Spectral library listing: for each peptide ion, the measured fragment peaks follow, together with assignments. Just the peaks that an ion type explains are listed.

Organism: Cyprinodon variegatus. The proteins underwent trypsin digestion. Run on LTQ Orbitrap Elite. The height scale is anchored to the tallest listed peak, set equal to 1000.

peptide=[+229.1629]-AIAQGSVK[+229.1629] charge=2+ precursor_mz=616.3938
[230.170, 1000][tag ion] [273.213, 392][a1] [301.207, 719][b1] [376.275, 280][y1] [386.297, 223][a2]
[414.291, 358][b2] [457.334, 68][a3] [475.343, 136][y2] [485.329, 340][b3] [562.375, 100][y3]
[585.390, 39][a4] [613.389, 156][b4] [619.398, 297][y4] [670.406, 130][b5] [729.443, 83][y5-H2O]
[730.434, 71][y5-NH3] [747.457, 155][y5] [757.436, 156][b6] [818.492, 265][y6] [856.508, 73][b7]
[931.569, 65][y7] [1231.777, 711][parent]
Certainty: confident, 99%